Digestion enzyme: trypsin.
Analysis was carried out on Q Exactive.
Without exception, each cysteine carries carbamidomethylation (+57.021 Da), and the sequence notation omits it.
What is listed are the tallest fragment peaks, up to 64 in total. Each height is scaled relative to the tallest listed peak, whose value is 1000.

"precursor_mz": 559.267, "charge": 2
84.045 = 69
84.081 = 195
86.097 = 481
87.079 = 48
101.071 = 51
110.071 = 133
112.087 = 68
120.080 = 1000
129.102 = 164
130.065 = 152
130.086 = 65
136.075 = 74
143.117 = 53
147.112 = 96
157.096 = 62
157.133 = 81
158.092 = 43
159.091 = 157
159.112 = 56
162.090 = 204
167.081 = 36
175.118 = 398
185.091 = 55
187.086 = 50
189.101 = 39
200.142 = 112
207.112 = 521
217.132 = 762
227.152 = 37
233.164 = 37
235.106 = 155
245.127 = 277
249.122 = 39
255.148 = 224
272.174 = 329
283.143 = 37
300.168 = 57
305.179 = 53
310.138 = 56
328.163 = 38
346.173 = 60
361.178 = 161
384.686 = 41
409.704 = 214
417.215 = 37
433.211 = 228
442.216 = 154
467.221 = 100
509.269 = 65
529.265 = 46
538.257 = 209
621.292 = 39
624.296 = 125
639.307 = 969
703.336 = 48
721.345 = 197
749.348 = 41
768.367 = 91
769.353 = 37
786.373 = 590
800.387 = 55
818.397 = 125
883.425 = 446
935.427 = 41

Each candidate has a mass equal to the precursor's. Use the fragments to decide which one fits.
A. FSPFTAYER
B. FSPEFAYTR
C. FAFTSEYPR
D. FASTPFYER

Answer: A (FSPFTAYER).

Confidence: very high, 99%
Fragment assignments: y1 +R = 175.118; y3 +YE = 467.221; y4 +A = 538.257; y5 +T = 639.307; y6 +F = 786.373; y7 +P = 883.425; y7++ = 442.216; b2 +FS = 235.106; y1-NH3 = 158.092; y5-H2O = 621.292; y6-H2O = 768.367; y6-NH3 = 769.353; y6-H2O++ = 384.686; y7-H2O++ = 433.211; a2 = 207.112; SP-CO internal = 157.096; SP-H2O internal = 167.081; SP internal = 185.091; PF-CO internal = 217.132; PF internal = 245.127; FT internal = 249.122; PFT-H2O internal = 328.163; PFT internal = 346.173; immonium E-H2O = 84.045; immonium R-NH3 = 112.087; immonium F = 120.080; immonium Y = 136.075